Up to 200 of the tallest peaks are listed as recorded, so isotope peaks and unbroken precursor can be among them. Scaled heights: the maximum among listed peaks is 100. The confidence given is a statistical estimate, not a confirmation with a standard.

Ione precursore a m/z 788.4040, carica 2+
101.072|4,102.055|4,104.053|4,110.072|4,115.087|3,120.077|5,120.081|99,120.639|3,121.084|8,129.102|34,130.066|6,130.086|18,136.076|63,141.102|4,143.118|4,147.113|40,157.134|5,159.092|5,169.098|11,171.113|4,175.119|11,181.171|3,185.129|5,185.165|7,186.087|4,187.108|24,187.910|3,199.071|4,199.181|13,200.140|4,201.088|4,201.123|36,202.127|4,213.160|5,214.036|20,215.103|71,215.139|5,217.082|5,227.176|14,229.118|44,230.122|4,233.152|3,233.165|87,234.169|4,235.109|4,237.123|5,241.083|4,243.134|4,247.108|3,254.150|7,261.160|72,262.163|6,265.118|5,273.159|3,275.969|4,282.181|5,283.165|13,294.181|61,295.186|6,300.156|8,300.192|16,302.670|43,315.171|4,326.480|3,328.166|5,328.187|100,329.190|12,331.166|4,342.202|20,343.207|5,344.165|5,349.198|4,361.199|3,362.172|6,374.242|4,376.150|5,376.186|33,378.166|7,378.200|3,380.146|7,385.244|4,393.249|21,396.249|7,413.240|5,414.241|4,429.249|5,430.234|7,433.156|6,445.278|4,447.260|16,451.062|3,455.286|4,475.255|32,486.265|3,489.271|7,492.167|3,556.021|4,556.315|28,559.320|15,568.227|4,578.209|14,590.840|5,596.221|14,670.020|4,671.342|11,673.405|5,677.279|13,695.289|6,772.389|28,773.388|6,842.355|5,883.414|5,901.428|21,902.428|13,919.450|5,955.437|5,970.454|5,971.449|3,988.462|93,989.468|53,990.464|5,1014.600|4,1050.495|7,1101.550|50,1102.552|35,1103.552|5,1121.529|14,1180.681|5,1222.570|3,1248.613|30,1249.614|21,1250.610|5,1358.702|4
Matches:
1) VDLFLSETDYVFK: confident, 99%
Elemental formula: C75H110N14O23
Calculated mass: 1574.7868 Da
Cleavages seen: 11 of 12
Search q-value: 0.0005
Precursor neutral mass: 1574.793 Da
Annotated peaks: 102.055 = Imm-E, 120.081 = Imm-F, 121.084 = Imm-F M+1, 129.102 = y1-H2O, 130.086 = y1-NH3, 136.076 = Imm-Y, 147.113 = y1, 187.108 = a2, 199.071 = internal SE-H2O, 201.123 = internal LS, 202.127 = internal LS M+1, 215.103 = b2, 217.082 = internal SE, 229.118 = internal DL, 230.122 = internal DL M+1, 233.165 = internal LF-CO, 234.169 = internal LF-CO M+1, 261.160 = internal LF, 262.163 = internal LF M+1, 294.181 = y2, 295.186 = y2 M+1, 300.192 = a3, 328.187 = b3, 329.190 = b3 M+1, 374.242 = internal LFL, 376.186 = internal DLF, 378.166 = internal DYV, 380.146 = internal TDY, 393.249 = y3, 433.156 = internal SETD, 447.260 = a4, 475.255 = b4, 489.271 = internal DLFL, 556.315 = y4, 671.342 = y5, 772.389 = y6, 773.388 = y6 M+1, 883.414 = y7-H2O, 901.428 = y7, 902.428 = y7 M+1, 970.454 = y8-H2O, 988.462 = y8, 989.468 = y8 M+1, 990.464 = y8 M+2, 1101.550 = y9, 1102.552 = y9 M+1, 1103.552 = y9 M+2, 1248.613 = y10, 1249.614 = y10 M+1, 1250.610 = y10 M+2

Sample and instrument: Digested with trypsin. Mass spectrometer Q Exactive HF, fragmentation HCD.